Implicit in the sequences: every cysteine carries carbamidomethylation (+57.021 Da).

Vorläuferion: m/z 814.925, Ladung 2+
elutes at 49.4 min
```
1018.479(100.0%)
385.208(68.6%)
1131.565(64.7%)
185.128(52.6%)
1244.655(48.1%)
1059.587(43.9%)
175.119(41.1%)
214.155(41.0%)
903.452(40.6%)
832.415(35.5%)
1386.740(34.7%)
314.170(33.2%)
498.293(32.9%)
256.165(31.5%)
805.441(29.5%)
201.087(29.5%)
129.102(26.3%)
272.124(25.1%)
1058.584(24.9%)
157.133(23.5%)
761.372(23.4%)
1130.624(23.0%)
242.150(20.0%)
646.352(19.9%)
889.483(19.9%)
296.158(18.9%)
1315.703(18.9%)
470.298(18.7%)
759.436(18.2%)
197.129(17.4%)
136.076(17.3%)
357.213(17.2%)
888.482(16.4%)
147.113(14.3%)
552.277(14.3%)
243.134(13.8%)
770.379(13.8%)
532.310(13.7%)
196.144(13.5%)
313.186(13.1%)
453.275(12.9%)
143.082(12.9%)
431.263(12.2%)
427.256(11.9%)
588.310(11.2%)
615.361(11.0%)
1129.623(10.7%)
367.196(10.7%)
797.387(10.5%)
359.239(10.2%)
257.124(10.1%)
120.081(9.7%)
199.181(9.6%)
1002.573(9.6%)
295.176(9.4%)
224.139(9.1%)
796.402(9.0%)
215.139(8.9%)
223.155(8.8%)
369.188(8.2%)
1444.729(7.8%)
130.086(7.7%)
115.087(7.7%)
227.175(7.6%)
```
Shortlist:
1. LAAELIDAAN(deam)NTGGAVK - strong
PTMs: deamidation on N10
Chemical formula: C69H117N19O26
Theoretical neutral mass: 1627.8417 Da
Explained intensity: 60%
Cleavages seen: 12 of 16
From protein: Small ribosomal subunit protein uS7 (rpsG, Q2RFP3)
Location: 120-136
Fragment matches: 115.087 is internal-AA-CO; 129.102 is y1-H2O; 130.086 is y1-NH3; 143.082 is internal-AA; 147.113 is y1; 157.133 is a2; 185.128 is b2; 199.181 is internal-LI-CO; 201.087 is internal-AE; 215.139 is internal-EL-CO; 227.175 is internal-LI; 243.134 is internal-EL; 256.165 is b3; 272.124 is internal-AAE; 296.158 is internal-AEL-H2O; 314.170 is internal-AEL; 357.213 is y4-NH3; 367.196 is b4-H2O; 385.208 is b4; 427.256 is internal-AELI; 431.263 is y5; 470.298 is a5; 498.293 is b5; 532.310 is y6; 646.352 is y7; 761.372 is y8; 832.415 is y9; 903.452 is y10; 1018.479 is y11; 1131.565 is y12; 1244.655 is y13; 1444.729 is y15

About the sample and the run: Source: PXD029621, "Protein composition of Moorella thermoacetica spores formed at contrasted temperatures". Species: Moorella thermoacetica ATCC 39073. The sample: strain: ATCC 39073; material: spores; treatment: sporulation at 55 °C; medium: meat liver agar; extract: total spore protein extract. Proteins were subjected to digestion with trypsin. MS instrument: Exactive Plus | fragmentation: HCD.